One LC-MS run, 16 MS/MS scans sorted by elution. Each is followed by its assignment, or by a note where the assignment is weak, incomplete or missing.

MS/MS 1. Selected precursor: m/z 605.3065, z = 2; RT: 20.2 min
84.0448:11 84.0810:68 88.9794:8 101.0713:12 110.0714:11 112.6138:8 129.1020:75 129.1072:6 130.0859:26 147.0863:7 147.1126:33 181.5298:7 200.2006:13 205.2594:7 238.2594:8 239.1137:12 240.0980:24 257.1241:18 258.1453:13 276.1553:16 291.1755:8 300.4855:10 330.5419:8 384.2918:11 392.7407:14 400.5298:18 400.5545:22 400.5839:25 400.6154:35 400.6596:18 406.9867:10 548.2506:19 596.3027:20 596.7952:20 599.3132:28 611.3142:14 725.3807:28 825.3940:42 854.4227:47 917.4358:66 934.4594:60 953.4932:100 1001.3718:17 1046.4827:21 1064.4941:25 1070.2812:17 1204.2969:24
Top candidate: QQVEGELKEK, carrying a sodium ion in place of a proton (+21.982 Da) at an undetermined site (confidence 0.90)
Fragment ions: 84.0448 (imm(E-H2O)); 84.0810 (imm(K-NH3)); 101.0713 (a1); 129.1020 (y1-H2O); 130.0859 (y1-NH3); 147.1126 (y1); 239.1137 (b2-H2O); 240.0980 (b2-NH3); 257.1241 (b2); 258.1453 (y2-H2O); 276.1553 (y2); 596.3027 (p-H2O++); 596.7952 (p-NH3++); 725.3807 (y6); 854.4227 (y7); 917.4358 (b8-NH3); 934.4594 (b8); 953.4932 (y8); 1046.4827 (b9-NH3)

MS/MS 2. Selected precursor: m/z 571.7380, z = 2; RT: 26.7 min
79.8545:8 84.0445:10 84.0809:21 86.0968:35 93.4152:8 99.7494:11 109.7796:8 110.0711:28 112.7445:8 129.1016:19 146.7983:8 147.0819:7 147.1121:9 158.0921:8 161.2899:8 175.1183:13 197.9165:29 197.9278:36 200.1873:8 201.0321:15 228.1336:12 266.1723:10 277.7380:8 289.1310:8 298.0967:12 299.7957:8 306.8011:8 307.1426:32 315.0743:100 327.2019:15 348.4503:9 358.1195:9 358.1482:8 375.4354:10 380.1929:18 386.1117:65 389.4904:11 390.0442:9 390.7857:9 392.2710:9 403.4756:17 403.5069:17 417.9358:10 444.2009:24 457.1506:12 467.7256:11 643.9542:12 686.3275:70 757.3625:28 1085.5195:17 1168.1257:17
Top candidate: C(+39.99)GNAALEHC(+57.02)K (confidence 0.75); else anything else (confidence 0.25)
Fragment ions: 84.0445 (imm(E-H2O)); 84.0809 (imm(K-NH3)); 86.0968 (imm(L/I)); 110.0711 (imm(H)); 129.1016 (y1-H2O); 147.1121 (y1); 201.0321 (b2); 289.1310 (y2-H2O); 298.0967 (internal-HC(+57.02)); 307.1426 (y2); 315.0743 (b3); 358.1195 (a4); 380.1929 (internal-LEH); 386.1117 (b4); 444.2009 (y3); 457.1506 (b5); 686.3275 (y5); 757.3625 (y6)

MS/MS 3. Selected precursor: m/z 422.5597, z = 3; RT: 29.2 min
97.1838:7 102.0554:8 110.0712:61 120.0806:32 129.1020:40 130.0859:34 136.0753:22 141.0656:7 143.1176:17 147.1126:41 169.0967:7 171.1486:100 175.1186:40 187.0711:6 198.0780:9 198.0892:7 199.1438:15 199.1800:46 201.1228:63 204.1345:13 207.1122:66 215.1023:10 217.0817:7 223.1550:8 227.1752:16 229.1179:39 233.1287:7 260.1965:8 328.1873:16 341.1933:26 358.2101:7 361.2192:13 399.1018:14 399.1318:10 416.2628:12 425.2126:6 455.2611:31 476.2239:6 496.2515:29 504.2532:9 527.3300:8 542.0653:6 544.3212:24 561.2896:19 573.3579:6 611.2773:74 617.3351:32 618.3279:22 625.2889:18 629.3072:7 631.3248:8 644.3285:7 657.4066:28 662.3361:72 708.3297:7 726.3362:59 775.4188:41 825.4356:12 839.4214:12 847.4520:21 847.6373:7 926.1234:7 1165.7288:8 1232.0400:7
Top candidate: VVDLITHM(+15.99)H(+57.02)K (confidence 0.70); else anything else (confidence 0.30)
Fragment ions: 110.0712 (imm(H)); 129.1020 (y1-H2O); 130.0859 (y1-NH3); 147.1126 (y1); 171.1486 (a2); 199.1438 (b2); 328.1873 (internal-VDL); 341.1933 (y2); 561.2896 (y4-CH4SO); 625.2889 (y4); 662.3361 (y5-CH4SO); 708.3297 (y5-H2O); 726.3362 (y5); 775.4188 (y6-CH4SO); 839.4214 (y6)

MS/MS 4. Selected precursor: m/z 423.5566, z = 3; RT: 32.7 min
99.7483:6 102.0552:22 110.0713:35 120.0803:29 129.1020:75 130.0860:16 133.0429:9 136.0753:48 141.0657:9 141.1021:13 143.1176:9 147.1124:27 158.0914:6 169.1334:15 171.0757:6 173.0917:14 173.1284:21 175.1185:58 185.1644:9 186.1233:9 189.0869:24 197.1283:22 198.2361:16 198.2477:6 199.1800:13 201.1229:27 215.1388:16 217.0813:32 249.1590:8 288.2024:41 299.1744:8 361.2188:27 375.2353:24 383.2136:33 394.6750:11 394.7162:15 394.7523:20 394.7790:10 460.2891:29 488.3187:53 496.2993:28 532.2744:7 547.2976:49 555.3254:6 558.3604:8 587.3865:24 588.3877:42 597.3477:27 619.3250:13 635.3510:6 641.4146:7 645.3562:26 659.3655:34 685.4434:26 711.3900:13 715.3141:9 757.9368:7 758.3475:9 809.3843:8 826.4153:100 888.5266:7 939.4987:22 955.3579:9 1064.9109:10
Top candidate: LSELN(+0.98)NHVSVR (confidence 0.95)
Backbone bonds with an ion: 8 of 10
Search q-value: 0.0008
Fragment ions: 102.0552 (imm(E)); 110.0713 (imm(H)); 158.0914 (y1-NH3); 173.1284 (a2); 175.1185 (y1); 201.1229 (b2); 299.1744 (y5++); 361.2188 (y3); 460.2891 (y4); 597.3477 (y5); 711.3900 (y6); 809.3843 (b7); 826.4153 (y7); 939.4987 (y8)

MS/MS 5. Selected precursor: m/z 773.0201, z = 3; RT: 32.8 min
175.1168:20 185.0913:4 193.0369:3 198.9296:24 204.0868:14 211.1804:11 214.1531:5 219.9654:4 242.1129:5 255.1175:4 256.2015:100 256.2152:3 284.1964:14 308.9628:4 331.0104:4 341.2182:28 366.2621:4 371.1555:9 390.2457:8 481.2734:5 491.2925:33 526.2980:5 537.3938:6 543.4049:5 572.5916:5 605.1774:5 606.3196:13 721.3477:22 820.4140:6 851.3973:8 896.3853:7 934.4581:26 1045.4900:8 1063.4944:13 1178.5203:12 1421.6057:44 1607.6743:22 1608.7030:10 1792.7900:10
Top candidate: (+57.02)-LIGANPSGEGGEDENVDDTSKR (confidence 0.70); else anything else (confidence 0.30)
Fragment ions: 175.1168 (y1); 185.0913 (internal-PS); 242.1129 (internal-PSG); 256.2015 (a2); 284.1964 (b2); 341.2182 (b3); 371.1555 (internal-PSGE); 390.2457 (y3); 491.2925 (y4); 526.2980 (b5); 606.3196 (y5); 721.3477 (y6); 820.4140 (y7); 896.3853 (y17++); 934.4581 (y8); 1045.4900 (y9-H2O); 1063.4944 (y9); 1178.5203 (y10); 1421.6057 (y13); 1607.6743 (y15)

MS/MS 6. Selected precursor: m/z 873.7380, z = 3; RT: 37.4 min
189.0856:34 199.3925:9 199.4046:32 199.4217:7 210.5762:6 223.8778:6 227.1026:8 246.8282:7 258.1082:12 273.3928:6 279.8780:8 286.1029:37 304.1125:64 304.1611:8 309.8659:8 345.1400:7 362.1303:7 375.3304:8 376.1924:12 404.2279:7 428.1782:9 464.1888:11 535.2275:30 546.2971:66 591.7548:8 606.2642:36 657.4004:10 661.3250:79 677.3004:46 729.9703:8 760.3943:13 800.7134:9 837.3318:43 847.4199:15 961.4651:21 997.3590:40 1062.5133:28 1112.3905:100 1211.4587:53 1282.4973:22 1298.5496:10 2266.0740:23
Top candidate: STSSTTSGTSNASSTSLTNSVN(+0.98)GINSR (confidence 0.90)
Backbone bonds with an ion: 8 of 26
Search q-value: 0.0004
Fragment ions: 189.0856 (b2); 258.1082 (b3-H2O); 345.1400 (b4-H2O); 376.1924 (y3); 546.2971 (y5); 661.3250 (y6); 760.3943 (y7); 847.4199 (y8); 961.4651 (y9); 1062.5133 (y10)

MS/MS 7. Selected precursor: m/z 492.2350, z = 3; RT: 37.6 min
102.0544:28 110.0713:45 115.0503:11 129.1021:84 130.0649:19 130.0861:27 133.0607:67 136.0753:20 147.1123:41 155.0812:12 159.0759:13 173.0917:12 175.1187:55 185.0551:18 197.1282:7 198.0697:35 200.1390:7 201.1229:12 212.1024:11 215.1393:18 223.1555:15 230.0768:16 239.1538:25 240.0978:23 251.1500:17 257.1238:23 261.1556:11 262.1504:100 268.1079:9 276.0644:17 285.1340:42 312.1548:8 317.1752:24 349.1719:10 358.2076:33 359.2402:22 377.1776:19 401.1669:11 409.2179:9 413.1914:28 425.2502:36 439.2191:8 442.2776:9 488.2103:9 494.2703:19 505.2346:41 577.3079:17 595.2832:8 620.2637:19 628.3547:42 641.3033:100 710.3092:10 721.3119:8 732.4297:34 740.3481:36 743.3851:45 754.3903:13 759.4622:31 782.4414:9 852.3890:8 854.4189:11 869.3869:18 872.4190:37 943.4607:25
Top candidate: FHQLDITDQN(+0.98)SR (confidence 0.99)
Backbone bonds with an ion: 9 of 11
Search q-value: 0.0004
Fragment ions: 110.0713 (imm(H)); 175.1187 (y1); 262.1504 (y2); 285.1340 (b2); 377.1776 (y3); 413.1914 (b3); 488.2103 (y4-NH3); 505.2346 (y4); 620.2637 (y5); 641.3033 (b5); 721.3119 (y6); 754.3903 (b6)

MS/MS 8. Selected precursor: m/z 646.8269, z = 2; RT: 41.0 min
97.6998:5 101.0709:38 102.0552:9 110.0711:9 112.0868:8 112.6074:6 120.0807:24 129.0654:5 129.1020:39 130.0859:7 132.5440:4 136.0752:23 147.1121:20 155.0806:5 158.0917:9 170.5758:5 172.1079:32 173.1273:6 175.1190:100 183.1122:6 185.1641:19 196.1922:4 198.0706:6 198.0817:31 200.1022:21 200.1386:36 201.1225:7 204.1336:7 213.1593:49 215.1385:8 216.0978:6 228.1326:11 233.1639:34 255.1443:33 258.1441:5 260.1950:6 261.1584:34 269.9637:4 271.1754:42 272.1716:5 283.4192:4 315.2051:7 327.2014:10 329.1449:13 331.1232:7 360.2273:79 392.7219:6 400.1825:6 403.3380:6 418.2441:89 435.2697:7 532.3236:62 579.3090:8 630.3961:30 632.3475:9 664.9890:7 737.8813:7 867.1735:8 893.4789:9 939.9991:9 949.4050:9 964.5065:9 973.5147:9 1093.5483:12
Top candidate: (+57.02)-AAEAVSQDFIGK (confidence 0.70); else anything else (confidence 0.30)
Fragment ions: 101.0709 (a1); 102.0552 (imm(E)); 120.0807 (imm(F)); 129.0654 (b1); 129.1020 (y1-H2O); 130.0859 (y1-NH3); 147.1121 (y1); 172.1079 (a2); 200.1022 (b2); 204.1336 (y2); 329.1449 (b3); 400.1825 (b4); 579.3090 (y5); 964.5065 (y9); 1093.5483 (y10)

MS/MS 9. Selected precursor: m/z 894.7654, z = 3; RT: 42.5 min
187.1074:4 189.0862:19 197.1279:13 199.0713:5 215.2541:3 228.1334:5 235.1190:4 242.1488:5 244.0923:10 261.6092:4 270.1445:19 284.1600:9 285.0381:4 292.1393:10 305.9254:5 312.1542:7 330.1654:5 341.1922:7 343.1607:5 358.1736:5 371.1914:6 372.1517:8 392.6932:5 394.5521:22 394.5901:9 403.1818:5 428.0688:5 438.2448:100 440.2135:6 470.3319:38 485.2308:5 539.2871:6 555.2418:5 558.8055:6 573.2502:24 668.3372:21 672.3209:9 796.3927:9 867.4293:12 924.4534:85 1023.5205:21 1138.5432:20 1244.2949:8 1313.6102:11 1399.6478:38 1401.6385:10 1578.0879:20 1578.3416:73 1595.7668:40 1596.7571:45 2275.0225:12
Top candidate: STVDQQIDTVPVSSSDVGAQTEPH(+57.02)K (confidence 0.75); else anything else (confidence 0.25)
Fragment ions: 187.1074 (internal-VS); 189.0862 (b2); 197.1279 (internal-VP); 228.1334 (internal-VGA); 242.1488 (internal-QI); 244.0923 (internal-DQ); 270.1445 (b3-H2O); 284.1600 (internal-PVS); 292.1393 (internal-PH(+57.02)); 312.1542 (internal-IDT-H2O); 330.1654 (internal-IDT); 341.1922 (y2); 343.1607 (internal-VDQ); 358.1736 (internal-GAQT); 371.1914 (internal-PVSS); 372.1517 (internal-DQQ); 403.1818 (b4); 438.2448 (y3); 485.2308 (internal-DQQI); 573.2502 (internal-PVSSSD); 668.3372 (y5); 796.3927 (y6); 867.4293 (y7); 924.4534 (y8); 1023.5205 (y9); 1138.5432 (y10); 1399.6478 (y13); 1595.7668 (y15); 1596.7571 (y15 iso1)

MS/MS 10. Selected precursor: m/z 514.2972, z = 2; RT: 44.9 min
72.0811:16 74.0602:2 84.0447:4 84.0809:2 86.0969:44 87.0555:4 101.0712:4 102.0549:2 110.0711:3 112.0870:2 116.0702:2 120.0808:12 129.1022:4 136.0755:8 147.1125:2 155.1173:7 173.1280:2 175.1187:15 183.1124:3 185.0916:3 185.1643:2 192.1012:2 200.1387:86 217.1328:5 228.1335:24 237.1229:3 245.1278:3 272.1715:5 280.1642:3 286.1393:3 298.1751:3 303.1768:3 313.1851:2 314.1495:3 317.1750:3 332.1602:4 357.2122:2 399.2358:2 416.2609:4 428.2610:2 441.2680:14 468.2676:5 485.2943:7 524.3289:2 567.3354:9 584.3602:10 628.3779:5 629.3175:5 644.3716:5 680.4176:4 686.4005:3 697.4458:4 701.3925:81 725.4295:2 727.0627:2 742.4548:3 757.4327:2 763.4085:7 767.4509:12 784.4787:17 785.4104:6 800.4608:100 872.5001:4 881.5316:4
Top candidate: (+57.02)-GLVGEVIQR (confidence 0.70); else anything else (confidence 0.30)
Fragment ions: 72.0811 (imm(V)); 84.0447 (imm(E-H2O)); 86.0969 (imm(L/I)); 87.0555 (a1); 101.0712 (imm(Q)); 102.0549 (imm(E)); 112.0870 (imm(R-NH3)); 175.1187 (y1); 200.1387 (a2); 228.1335 (b2); 286.1393 (internal-VGE); 303.1768 (y2); 399.2358 (y3-NH3); 416.2609 (y3); 644.3716 (y5); 701.3925 (y6); 800.4608 (y7)

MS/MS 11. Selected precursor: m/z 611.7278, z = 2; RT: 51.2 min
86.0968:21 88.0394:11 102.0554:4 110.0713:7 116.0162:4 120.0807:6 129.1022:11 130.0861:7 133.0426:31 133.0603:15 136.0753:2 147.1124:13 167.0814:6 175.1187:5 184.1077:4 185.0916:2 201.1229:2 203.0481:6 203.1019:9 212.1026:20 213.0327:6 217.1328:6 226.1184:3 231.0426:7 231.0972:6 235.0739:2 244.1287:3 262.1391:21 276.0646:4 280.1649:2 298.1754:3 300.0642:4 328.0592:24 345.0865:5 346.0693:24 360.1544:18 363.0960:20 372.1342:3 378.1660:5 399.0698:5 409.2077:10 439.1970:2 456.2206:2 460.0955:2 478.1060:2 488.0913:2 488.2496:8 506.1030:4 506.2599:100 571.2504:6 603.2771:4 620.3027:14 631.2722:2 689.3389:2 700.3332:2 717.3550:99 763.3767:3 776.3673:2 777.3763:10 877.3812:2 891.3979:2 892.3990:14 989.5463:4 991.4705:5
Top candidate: C(+39.99)SDC(+57.02)PNPFDK (confidence 0.75); else anything else (confidence 0.25)
Fragment ions: 88.0394 (imm(D)); 116.0162 (a1); 120.0807 (imm(F)); 129.1022 (y1-H2O); 130.0861 (y1-NH3); 133.0426 (imm(C(cam))); 147.1124 (y1); 184.1077 (internal-PN-CO); 203.0481 (a2); 212.1026 (internal-PN); 213.0327 (b2-H2O); 231.0426 (b2); 244.1287 (y2-H2O); 262.1391 (y2); 276.0646 (internal-DC(+57.02)); 328.0592 (b3-H2O); 345.0865 (internal-SDC(+57.02)-H2O); 346.0693 (b3); 360.1544 (internal-PFD); 363.0960 (internal-SDC(+57.02)); 372.1342 (internal-C(+57.02)PN); 409.2077 (y3); 439.1970 (y7++); 456.2206 (internal-PNPF); 478.1060 (a4); 488.0913 (b4-H2O); 488.2496 (y4-H2O); 506.1030 (b4); 506.2599 (y4); 571.2504 (internal-PNPFD); 603.2771 (y5-NH3); 620.3027 (y5); 700.3332 (y6-NH3); 717.3550 (y6); 877.3812 (y7)

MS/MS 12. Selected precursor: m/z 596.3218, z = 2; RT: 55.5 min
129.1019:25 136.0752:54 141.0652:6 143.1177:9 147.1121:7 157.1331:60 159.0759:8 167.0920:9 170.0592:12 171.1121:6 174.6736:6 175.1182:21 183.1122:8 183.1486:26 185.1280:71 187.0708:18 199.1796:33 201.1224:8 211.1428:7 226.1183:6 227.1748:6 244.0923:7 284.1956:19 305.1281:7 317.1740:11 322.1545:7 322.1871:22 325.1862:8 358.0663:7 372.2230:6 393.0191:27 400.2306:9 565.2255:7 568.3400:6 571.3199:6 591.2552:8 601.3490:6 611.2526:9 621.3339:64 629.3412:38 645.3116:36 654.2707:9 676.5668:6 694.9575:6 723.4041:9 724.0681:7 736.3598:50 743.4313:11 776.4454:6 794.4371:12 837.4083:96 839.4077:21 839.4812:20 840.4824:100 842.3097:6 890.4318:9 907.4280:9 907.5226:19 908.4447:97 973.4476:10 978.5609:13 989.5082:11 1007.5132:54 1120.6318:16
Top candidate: ALVATN(+0.98)GLEFR (confidence 0.99)
Backbone bonds with an ion: 7 of 10
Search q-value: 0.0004
Fragment ions: 143.1177 (internal-VA-CO); 157.1331 (a2); 171.1121 (internal-VA); 175.1182 (y1); 185.1280 (b2); 284.1956 (b3); 322.1871 (y2); 621.3339 (y5); 723.4041 (b8-H2O); 736.3598 (y6); 837.4083 (y7); 890.4318 (y8-H2O); 908.4447 (y8); 989.5082 (y9-H2O); 1007.5132 (y9)

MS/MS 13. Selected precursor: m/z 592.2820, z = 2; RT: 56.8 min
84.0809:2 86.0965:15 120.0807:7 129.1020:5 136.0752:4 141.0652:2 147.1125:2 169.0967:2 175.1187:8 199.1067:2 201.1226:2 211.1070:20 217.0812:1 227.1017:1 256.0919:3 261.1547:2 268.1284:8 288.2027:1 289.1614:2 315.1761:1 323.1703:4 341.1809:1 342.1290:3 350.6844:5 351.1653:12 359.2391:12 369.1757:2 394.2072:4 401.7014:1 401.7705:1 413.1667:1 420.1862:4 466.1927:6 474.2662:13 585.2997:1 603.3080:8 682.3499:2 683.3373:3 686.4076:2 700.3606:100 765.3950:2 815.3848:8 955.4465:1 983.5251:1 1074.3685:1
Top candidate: LN(-17.03)GTDPEDALR (confidence 0.75); else anything else (confidence 0.25)
Fragment ions: 86.0965 (imm(L/I)); 175.1187 (y1); 199.1067 (internal-PE-CO); 211.1070 (b2); 217.0812 (internal-TD); 227.1017 (internal-PE); 256.0919 (internal-N(-17.03)GT); 268.1284 (b3); 288.2027 (y2); 341.1809 (a4); 342.1290 (internal-DPE); 350.6844 (y6++); 351.1653 (b4-H2O); 359.2391 (y3); 369.1757 (b4); 413.1667 (internal-PEDA); 466.1927 (b5-H2O); 474.2662 (y4); 585.2997 (y5-H2O); 603.3080 (y5); 682.3499 (y6-H2O); 683.3373 (y6-NH3); 700.3606 (y6); 815.3848 (y7); 955.4465 (y9-H2O)

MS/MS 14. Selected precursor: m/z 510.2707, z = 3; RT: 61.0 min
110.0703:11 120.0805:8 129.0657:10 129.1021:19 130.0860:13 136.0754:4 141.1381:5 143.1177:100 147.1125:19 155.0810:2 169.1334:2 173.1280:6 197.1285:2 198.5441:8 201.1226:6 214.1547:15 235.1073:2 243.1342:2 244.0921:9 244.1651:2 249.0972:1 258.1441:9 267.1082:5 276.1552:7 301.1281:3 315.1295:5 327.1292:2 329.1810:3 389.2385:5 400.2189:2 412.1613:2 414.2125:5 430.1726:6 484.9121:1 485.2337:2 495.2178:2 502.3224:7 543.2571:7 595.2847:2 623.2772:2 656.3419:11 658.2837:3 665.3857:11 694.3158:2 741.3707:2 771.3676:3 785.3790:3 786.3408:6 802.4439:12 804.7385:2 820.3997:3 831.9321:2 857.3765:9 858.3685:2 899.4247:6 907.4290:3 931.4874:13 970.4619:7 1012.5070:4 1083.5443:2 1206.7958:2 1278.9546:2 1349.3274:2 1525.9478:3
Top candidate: (+57.02)-IAGADIEHYLLEK (confidence 0.70); else anything else (confidence 0.30)
Fragment ions: 110.0703 (imm(H)); 129.0657 (internal-AG); 129.1021 (y1-H2O); 130.0860 (y1-NH3); 136.0754 (imm(Y)); 143.1177 (a1); 147.1125 (y1); 214.1547 (a2); 243.1342 (internal-IE); 244.0921 (internal-GAD); 249.0972 (internal-EH-H2O); 258.1441 (y2-H2O); 267.1082 (internal-EH); 276.1552 (y2); 301.1281 (internal-HY); 315.1295 (internal-AGAD); 389.2385 (y3); 412.1613 (internal-EHY-H2O); 414.2125 (internal-HYL); 430.1726 (internal-EHY); 485.2337 (b5); 495.2178 (internal-DIEH); 502.3224 (y4); 543.2571 (internal-IEHY); 665.3857 (y5); 802.4439 (y6); 931.4874 (y7)

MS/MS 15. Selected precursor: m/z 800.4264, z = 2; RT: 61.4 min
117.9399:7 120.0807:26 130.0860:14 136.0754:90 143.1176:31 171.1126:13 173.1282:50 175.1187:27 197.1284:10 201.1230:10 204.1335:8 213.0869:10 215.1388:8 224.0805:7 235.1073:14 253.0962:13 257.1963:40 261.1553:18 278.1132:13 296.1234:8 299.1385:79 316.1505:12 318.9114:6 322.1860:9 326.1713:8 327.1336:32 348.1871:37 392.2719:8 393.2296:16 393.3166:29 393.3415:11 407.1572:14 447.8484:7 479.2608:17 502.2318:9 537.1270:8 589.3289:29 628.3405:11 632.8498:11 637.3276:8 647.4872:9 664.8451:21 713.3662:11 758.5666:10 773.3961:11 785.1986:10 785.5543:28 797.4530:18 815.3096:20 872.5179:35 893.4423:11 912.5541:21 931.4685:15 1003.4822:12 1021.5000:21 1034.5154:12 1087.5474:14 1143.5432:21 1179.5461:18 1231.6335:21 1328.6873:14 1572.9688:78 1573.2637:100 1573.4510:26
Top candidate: GLTPN(+0.98)GM(+15.99)LPLGALSGGK (confidence 0.60); else anything else (confidence 0.40)
Fragment ions: 130.0860 (y1-NH3); 143.1176 (a2); 171.1126 (b2); 204.1335 (y2); 261.1553 (y3); 348.1871 (y4); 589.3289 (y7); 632.8498 (y14-CH4SO++); 664.8451 (y14++); 912.5541 (y10); 1231.6335 (y13); 1328.6873 (y14)

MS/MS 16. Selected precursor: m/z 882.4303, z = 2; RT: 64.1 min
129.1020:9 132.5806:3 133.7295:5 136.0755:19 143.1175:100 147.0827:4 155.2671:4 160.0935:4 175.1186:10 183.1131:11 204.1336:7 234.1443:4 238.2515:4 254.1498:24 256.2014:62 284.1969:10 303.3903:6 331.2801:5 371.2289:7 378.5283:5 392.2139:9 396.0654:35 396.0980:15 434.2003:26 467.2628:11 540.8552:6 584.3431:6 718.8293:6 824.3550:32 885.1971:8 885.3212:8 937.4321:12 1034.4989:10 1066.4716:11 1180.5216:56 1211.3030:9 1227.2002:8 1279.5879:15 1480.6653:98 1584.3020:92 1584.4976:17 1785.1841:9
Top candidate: (+57.02)-ILSNVNEIFQDSGDR (confidence 0.70); else anything else (confidence 0.30)
Fragment ions: 143.1175 (a1); 175.1186 (y1); 256.2014 (a2); 284.1969 (b2); 371.2289 (b3); 434.2003 (y4); 467.2628 (b4-H2O); 584.3431 (b5); 824.3550 (y7); 937.4321 (y8); 1066.4716 (y9); 1180.5216 (y10); 1279.5879 (y11); 1480.6653 (y13)

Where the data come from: Sample: Schistosoma mansoni. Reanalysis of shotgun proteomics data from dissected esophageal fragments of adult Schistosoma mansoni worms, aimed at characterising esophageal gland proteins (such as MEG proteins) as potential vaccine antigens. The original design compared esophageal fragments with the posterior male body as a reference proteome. Recorded for this sample: material: esophageal fragment of adult worm; time: adult, 45 days after mouse infection. Proteolysis: trypsin. Tandem mass spectra were obtained on Q Exactive HF.